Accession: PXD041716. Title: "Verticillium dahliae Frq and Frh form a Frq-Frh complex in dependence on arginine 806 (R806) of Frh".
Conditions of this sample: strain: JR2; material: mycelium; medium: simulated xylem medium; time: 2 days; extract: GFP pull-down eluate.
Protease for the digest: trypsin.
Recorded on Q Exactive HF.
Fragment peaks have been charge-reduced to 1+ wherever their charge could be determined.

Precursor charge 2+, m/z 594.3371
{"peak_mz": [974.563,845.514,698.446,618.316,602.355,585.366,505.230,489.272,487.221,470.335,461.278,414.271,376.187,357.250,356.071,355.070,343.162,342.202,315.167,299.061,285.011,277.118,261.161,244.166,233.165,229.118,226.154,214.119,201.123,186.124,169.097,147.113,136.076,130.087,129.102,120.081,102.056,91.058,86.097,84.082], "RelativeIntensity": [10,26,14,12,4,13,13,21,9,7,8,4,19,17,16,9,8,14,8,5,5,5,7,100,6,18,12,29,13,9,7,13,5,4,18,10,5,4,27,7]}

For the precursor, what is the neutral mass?
Evaluating 2 × (m/z − 1.00728) gives 1186.660 Da.

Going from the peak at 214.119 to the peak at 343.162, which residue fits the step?
Here the gap is 129.043, a match for glutamate (E) with its residue mass of 129.043.

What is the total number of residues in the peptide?
11 residues in total.

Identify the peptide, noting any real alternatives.
GGVEFIDIIPK, probability 99%

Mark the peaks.
84.082 [imm. K-NH3], 86.097 [imm. L/I], 102.056 [imm. E], 120.081 [imm. F], 129.102 [y1-H2O], 130.087 [y1-NH3], 147.113 [y1], 186.124 [a3], 201.123 [VE-CO internal], 214.119 [b3], 226.154 [y2-H2O], 229.118 [VE internal], 233.165 [FI-CO internal], 244.166 [y2], 261.161 [FI internal], 277.118 [EF internal], 315.167 [a4], 342.202 [IDI internal], 343.162 [b4], 357.250 [y3], 376.187 [VEF internal], 470.335 [y4], 489.272 [VEFI internal], 505.230 [EFID internal], 585.366 [y5], 698.446 [y6], 845.514 [y7], 974.563 [y8]